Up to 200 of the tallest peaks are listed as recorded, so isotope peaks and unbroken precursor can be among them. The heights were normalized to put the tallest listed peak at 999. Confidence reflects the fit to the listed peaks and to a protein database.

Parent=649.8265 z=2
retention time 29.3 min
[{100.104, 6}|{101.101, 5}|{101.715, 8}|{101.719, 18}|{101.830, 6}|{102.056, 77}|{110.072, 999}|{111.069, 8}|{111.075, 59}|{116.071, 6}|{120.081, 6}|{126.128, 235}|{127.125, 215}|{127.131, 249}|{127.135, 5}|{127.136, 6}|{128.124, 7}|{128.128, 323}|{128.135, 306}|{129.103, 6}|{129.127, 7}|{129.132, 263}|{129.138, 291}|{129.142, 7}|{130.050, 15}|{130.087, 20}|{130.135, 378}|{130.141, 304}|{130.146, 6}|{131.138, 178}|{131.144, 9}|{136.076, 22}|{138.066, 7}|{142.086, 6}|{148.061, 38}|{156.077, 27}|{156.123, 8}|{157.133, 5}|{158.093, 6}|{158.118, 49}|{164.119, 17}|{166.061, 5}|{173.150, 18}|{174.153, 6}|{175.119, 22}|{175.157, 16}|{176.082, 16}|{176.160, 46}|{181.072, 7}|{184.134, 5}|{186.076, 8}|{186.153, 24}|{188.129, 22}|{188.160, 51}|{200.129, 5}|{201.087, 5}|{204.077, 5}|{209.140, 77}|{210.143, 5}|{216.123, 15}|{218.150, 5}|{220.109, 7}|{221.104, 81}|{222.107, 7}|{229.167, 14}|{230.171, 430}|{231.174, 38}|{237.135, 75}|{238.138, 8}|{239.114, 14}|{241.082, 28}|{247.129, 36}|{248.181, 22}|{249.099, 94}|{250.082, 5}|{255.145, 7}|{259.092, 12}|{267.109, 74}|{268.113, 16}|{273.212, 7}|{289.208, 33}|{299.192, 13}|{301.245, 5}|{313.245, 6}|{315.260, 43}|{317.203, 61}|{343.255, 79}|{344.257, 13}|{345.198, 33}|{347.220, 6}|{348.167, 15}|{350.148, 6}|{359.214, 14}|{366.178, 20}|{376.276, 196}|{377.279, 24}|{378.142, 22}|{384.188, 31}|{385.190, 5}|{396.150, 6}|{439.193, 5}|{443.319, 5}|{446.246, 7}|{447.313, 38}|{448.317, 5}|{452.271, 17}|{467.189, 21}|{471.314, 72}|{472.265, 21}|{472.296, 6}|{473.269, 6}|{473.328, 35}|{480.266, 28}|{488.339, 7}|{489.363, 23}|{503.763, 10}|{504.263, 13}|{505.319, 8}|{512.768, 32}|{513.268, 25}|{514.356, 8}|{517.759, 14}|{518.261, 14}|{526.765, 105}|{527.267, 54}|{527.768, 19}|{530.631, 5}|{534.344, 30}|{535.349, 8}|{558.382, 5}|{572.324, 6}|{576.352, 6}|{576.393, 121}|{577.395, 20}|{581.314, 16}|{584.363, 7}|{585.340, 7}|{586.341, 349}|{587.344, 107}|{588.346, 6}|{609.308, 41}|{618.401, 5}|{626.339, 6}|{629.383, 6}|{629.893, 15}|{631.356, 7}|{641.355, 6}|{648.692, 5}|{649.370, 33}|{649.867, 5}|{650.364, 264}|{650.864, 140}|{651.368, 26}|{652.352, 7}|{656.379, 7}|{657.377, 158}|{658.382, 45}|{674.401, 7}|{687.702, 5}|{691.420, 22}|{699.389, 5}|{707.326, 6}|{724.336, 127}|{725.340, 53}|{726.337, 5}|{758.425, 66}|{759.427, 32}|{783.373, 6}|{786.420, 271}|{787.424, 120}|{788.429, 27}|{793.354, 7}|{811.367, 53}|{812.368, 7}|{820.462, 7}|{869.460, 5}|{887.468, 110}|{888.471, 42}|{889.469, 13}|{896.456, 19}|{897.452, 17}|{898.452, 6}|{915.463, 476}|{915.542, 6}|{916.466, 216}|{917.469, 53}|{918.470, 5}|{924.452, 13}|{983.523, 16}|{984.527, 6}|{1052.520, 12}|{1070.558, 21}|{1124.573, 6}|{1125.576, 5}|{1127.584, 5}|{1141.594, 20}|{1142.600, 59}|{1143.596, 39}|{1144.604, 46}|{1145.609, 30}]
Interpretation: [+229.1629]-LQDAEEHVE (99%)
Modifications: a TMT 6/10/11-plex tag on the N-terminus
Molecular formula: C52[13C]4H88N13[15N]O21
Calculated monoisotopic mass: 1297.6353 Da
Precursor mass error: +2.4 ppm
Intensity explained: 73%
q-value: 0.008
Observed mass: 1297.638 Da
Cleavage: one end was not made by the enzyme
Order taken from the database: none
Peaks accounted for:
102.06,Imm-E
110.07,Imm-H
111.08,Imm-H M+1
126.13,reporter
127.13,reporter
127.13,reporter
127.14,reporter
127.14,reporter
128.12,reporter
128.13,reporter
128.14,reporter
129.13,reporter
129.13,reporter
129.14,reporter
129.14,reporter
130.05,y1-H2O
130.14,reporter
130.14,reporter
130.15,reporter
131.14,reporter
131.14,reporter
148.06,y1
201.09,int. AE
209.14,int. HV-CO
210.14,int. HV-CO M+1
230.17,tag ion
231.17,tag ion M+1
237.14,int. HV
238.14,int. HV M+1
239.11,int. EH-CO
241.08,int. EE-H2O
247.13,y2
249.10,int. EH-H2O
259.09,int. EE
267.11,int. EH
268.11,int. EH M+1
315.26,a1
343.26,b1
344.26,b1 M+1
366.18,y3-H2O
378.14,int. EEH-H2O
384.19,y3
385.19,y3 M+1
396.15,int. EEH
443.32,a2
467.19,int. AEEH
471.31,b2
517.76,b7-H2O++
518.26,b7-H2O++ M+1
526.77,b7++
527.27,b7++ M+1
527.77,b7++ M+2
586.34,b3
587.34,b3 M+1
588.35,b3 M+2
629.38,a4
657.38,b4
658.38,b4 M+1
758.43,a5
759.43,a5 M+1
786.42,b5
787.42,b5 M+1
788.43,b5 M+2
887.47,a6
888.47,a6 M+1
889.47,a6 M+2
915.46,b6
916.47,b6 M+1
917.47,b6 M+2
918.47,b6 M+3
1052.52,b7

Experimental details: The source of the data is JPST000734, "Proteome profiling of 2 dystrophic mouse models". The analysed material came from Mus musculus. Sample conditions: strain: C57BL/6 background; material: tibialis anterior muscle; health: mixed: healthy and Duchenne muscular dystrophy models; time: 80 weeks of age; multiplexed genotypes: wild type, mdx, mdx52 (3 mice each); fraction: IEF fraction 40. Proteolysis: trypsin. Acquisition: HCD on Q Exactive.